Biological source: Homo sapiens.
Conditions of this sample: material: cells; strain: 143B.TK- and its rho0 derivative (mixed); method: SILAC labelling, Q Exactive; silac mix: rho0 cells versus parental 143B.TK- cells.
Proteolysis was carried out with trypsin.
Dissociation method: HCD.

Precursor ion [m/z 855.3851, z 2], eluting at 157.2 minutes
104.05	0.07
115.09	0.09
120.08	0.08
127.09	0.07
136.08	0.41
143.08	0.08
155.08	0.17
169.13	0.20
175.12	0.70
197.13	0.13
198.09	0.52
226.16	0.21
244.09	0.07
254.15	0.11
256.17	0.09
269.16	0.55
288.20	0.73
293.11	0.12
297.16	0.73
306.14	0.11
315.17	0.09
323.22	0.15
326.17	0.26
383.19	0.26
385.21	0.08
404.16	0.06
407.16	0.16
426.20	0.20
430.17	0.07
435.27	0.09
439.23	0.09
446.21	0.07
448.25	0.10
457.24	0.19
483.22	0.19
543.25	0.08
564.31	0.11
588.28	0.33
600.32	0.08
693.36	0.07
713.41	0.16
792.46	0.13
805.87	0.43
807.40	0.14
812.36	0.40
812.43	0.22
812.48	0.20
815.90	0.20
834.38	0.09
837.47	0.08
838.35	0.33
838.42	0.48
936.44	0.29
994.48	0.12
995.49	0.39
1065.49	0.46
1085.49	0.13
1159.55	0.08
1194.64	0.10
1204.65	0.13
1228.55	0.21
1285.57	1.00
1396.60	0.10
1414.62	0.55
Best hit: (+42.01)-GPVEGYEENEEFLR [almost certain]
Mods: acetylation on the N-terminus; Chemical formula: C75H108N18O28; Calculated mass: 1708.7580 Da; Bond coverage: 12 of 13; Taxon: Homo sapiens; Observed mass: 1708.756 Da; Order taken from the database: P2-V3
Peak labels: [(175.12, "y1"), (288.20, "y2"), (435.27, "y3"), (564.31, "y4"), (693.36, "y5"), (807.40, "y6"), (936.44, "y7"), (1065.49, "y8"), (1228.55, "y9"), (1285.57, "y10"), (1414.62, "y11"), (805.87, "y13²⁺"), (1396.60, "y11-H2O"), (326.17, "PVE internal"), (383.19, "PVEG internal"), (120.08, "Imm-F"), (136.08, "Imm-Y")]